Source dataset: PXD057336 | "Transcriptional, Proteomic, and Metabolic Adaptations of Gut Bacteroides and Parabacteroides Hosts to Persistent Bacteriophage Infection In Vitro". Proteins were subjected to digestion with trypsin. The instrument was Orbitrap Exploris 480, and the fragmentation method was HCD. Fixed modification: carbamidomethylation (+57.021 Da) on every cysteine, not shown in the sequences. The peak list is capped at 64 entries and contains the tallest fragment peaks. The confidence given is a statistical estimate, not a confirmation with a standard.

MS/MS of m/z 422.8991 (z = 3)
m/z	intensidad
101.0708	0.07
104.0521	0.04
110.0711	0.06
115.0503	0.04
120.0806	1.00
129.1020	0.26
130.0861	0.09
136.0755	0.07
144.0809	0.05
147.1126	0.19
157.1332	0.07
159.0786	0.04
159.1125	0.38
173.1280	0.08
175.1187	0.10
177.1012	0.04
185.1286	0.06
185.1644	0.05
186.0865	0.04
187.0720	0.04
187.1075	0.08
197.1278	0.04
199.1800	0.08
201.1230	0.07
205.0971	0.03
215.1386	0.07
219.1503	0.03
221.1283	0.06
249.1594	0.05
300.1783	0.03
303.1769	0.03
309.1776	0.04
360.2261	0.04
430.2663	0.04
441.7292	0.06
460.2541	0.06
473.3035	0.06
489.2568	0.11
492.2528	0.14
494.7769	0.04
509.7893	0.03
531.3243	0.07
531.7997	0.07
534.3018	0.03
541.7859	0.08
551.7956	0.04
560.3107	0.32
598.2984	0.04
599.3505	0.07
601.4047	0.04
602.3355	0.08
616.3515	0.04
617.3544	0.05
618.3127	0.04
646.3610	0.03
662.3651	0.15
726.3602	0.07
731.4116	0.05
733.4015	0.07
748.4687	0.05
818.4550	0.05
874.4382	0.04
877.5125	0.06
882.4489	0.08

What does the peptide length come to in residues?
11 residues in total.

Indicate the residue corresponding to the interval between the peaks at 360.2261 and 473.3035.
Delta = 113.0774; match: leucine or isoleucine (L/I) (residue mass 113.0841).

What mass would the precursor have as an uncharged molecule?
Computed: 1265.675 Da. Method: (m/z − 1.00728) × 3.

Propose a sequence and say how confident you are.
{"FGGQEFKINVK": 0.99}

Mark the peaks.
147.1126: y1 +K; 360.2261: y3 +NV; 473.3035: y4 +I; 601.4047: y5 +K; 748.4687: y6 +F; 877.5125: y7 +E; 531.7997: y9^2 +GQ; 560.3107: y10^2 +G; 205.0971: b2 +FG; 129.1020: y1-H2O; 130.0861: y1-NH3; 494.7769: y8-NH3^2; 177.1012: a2; 101.0708: Q immonium; 120.0806: F immonium

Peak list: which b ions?
b2.

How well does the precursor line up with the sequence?
By calculation the m/z is 422.8996, which means an error of -1.1 ppm.